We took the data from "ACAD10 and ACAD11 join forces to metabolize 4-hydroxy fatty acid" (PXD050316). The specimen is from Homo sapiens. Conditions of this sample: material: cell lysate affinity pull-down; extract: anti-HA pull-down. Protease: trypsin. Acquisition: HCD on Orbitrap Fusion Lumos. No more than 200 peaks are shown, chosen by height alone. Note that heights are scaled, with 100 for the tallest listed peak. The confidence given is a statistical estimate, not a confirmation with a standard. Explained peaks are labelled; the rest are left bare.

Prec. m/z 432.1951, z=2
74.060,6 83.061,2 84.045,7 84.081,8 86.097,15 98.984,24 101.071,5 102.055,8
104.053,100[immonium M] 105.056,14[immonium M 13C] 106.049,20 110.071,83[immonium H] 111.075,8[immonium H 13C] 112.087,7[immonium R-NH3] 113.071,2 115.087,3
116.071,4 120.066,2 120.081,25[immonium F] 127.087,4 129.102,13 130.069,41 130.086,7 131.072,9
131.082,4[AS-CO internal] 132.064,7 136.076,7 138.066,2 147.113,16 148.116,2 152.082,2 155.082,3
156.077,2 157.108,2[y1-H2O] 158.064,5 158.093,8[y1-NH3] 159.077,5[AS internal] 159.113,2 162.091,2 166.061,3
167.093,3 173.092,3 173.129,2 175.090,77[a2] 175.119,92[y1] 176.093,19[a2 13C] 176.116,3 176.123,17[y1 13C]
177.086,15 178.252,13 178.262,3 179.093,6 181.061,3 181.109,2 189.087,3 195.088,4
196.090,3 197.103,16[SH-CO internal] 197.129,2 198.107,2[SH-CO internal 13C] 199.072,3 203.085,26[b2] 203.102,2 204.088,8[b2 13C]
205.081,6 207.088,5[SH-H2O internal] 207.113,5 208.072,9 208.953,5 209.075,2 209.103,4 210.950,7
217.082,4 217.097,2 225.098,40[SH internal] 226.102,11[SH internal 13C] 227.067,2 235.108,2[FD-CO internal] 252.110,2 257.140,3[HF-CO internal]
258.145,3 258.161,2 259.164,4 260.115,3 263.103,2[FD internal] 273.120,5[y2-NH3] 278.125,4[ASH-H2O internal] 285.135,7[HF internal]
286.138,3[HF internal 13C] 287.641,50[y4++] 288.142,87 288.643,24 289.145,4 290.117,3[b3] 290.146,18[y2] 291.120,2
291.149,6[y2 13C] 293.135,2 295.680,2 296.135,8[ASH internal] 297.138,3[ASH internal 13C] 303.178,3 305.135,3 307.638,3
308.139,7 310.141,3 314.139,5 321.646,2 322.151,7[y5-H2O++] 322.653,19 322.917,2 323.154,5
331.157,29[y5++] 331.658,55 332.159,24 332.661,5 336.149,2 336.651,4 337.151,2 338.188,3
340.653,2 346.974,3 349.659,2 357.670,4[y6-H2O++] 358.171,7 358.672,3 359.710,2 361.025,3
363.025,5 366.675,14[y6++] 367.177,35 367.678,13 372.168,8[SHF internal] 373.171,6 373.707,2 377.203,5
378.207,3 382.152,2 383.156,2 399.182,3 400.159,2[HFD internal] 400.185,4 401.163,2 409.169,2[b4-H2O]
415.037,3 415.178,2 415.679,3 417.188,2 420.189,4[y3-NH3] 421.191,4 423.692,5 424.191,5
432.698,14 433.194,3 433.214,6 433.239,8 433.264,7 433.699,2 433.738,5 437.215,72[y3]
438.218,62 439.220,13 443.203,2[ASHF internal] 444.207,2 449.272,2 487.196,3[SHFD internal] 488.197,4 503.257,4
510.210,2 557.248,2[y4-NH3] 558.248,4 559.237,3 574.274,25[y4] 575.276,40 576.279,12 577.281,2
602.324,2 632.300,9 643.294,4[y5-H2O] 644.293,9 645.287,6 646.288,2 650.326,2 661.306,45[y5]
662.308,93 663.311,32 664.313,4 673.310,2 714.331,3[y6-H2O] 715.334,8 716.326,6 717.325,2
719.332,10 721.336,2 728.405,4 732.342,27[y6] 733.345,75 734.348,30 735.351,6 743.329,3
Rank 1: MASHFDR, 0.99
PTMs: none; Chemical formula: C36H54N12O11S; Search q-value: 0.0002; Taxon: Homo sapiens; Stretches of unproven order: none